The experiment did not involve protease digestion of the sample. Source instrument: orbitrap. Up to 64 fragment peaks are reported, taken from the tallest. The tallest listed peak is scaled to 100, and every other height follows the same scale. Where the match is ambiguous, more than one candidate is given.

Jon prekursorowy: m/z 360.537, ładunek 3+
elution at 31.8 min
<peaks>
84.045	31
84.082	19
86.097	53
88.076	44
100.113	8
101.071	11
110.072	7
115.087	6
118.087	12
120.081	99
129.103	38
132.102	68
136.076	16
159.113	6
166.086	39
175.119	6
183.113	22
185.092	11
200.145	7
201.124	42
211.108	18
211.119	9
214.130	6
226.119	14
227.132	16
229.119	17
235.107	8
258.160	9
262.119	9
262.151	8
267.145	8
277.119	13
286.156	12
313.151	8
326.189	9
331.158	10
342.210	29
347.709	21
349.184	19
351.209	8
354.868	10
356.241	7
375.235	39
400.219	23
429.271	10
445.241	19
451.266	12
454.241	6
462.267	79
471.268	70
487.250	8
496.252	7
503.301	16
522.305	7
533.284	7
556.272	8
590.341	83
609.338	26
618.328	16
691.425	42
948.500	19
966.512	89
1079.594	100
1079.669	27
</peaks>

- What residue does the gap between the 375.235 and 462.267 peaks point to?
  gap=87.032; residue=serine (S); residue mass=87.032

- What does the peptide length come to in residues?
  Residues: 9.

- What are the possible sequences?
  ARKDFSSRL (prob. 0.99)

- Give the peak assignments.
  1079.594 -> precursor; 120.081 -> Imm-F; 462.267 -> y(4); 471.268 -> b(4); 132.102 -> y(1); 86.097 -> Imm-L/I; 375.235 -> y(3); 609.338 -> y(5); 84.082 -> Imm-K-NH3; 445.241 -> y(4)-NH3; 948.500 -> b(8); 227.132 -> b(4)-H2O++; 211.119 -> b(2)-NH3; 356.241 -> b(3); 454.241 -> b(4)-NH3

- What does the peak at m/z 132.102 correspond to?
  The ion observed at m/z 132.102 is y(1). It represents the last residue (L), charge 1+.

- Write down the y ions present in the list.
  y1, y3, y4 and y5.

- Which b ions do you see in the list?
  b3, b4 and b8.